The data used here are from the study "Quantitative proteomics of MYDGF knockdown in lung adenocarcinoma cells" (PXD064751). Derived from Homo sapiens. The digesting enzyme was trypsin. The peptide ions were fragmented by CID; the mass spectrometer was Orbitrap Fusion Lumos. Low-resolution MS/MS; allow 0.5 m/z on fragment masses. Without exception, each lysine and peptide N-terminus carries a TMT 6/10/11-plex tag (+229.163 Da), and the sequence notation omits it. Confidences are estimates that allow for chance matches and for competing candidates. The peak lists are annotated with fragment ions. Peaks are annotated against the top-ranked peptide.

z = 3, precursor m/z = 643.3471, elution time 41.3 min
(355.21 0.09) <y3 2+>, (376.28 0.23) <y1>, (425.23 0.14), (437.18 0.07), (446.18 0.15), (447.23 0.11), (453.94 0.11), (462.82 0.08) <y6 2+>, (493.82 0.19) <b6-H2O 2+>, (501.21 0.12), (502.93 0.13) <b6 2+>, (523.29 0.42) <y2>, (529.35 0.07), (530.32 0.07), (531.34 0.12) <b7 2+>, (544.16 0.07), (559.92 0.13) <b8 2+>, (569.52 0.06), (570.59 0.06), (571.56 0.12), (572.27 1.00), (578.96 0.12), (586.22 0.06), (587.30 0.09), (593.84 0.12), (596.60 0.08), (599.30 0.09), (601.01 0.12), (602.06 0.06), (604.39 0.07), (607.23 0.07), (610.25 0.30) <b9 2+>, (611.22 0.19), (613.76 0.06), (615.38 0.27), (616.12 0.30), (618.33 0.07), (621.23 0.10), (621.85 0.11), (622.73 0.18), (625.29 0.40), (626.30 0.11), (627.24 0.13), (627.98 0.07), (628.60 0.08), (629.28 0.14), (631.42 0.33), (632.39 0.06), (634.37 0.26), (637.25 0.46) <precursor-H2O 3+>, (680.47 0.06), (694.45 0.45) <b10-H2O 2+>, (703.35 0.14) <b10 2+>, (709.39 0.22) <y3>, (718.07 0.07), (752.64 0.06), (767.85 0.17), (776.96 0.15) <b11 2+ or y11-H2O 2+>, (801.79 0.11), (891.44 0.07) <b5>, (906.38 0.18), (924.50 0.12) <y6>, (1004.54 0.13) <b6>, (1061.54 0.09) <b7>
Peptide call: QLWM[Oxidation]SLGGTWM[Oxidation]K
Confidence in the match: firm
PTMs: oxidation on M4 and oxidation on M11
Chemical formula: C82[13C]8H140N18[15N]2O22S2
Mass error: +4.8 ppm
Share of listed intensity explained: 35%
Protein's organism: Homo sapiens
Order taken from the database: Q1-S5